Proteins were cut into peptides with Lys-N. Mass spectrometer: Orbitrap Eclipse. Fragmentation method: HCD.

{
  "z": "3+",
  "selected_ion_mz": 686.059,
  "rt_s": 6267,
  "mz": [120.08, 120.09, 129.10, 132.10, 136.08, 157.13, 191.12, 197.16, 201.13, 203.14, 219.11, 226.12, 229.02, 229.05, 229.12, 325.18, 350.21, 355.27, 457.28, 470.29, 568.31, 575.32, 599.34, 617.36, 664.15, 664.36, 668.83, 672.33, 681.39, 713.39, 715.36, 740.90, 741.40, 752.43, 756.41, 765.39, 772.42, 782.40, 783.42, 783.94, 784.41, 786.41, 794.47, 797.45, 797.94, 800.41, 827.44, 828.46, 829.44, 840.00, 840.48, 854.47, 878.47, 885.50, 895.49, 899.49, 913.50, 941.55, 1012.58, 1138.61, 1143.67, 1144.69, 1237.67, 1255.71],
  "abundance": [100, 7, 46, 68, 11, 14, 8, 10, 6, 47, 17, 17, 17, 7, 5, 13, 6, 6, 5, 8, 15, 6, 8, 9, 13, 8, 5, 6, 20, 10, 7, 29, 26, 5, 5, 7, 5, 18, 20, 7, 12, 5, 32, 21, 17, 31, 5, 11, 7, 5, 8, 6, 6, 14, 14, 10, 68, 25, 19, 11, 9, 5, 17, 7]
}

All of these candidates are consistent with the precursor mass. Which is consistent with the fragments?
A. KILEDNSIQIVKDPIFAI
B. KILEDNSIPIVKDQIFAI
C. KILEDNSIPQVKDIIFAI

C, KILEDNSIPQVKDIIFAI. Ion types: b and y; matched: 10 for A, 10 for B and 13 for C.

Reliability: secure
Peaks accounted for:
* 120.08 = immonium F
* 913.50 = b8+
* 132.10 = y1+
* 203.14 = y2+
* 800.41 = b7+
* 740.90 = b13++
* 797.45 = b14++
* 681.39 = int. PQVKDI
* 782.40 = b7-H2O+
* 1237.67 = b11+
* 219.11 = int. FA
* 226.12 = int. PQ
* 568.31 = int. PQVKD
* 895.49 = b8-H2O+
* 885.50 = a8+
* 325.18 = int. PQV
* 1138.61 = b10+
* 899.49 = y16-NH3++
* 713.39 = b6+
* 1143.67 = y10+
* 191.12 = int. FA-CO
* 599.34 = b5+
* 470.29 = int. KDII
* 355.27 = b3+
* 350.21 = y3+
* 772.42 = a7+
* 229.12 = int. DI